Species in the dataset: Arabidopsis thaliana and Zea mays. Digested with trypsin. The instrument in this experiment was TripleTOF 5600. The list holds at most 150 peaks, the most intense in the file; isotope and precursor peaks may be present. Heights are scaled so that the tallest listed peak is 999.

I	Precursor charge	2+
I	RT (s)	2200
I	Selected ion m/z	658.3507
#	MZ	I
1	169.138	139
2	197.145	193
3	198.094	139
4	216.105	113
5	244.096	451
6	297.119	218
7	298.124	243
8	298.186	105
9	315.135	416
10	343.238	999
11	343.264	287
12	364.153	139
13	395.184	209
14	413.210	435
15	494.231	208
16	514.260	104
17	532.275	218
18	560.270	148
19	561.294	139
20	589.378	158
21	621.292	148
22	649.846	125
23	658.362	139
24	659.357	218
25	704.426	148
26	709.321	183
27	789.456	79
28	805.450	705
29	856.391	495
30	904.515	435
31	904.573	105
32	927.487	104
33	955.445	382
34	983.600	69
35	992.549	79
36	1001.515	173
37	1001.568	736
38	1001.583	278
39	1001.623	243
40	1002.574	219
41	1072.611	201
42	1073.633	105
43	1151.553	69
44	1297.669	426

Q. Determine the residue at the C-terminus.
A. Lysine (K)

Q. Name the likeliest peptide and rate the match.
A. QDAPVTDFVPVK, probability 99%

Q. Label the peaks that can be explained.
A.
216.105: a2
244.096: b2
297.119: b3-H2O
315.135: b3
343.238: y3
364.153: internal TDF
413.210: internal PVTD
494.231: b5-NH3
560.270: internal PVTDF
589.378: y5
649.846: prec-NH3²⁺
658.362: prec²⁺
709.321: b7-H2O
805.450: y7
856.391: b8-H2O
904.515: y8
955.445: b9-H2O
1001.568: y9
1002.574: y9 M+1
1072.611: y10
1151.553: b11-H2O

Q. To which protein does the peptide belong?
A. Uncharacterized protein (Zm00014a_041653, A0A317Y513, Zea mays), residues 276 to 287 (shared; other genes: 1).

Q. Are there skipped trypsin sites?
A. No.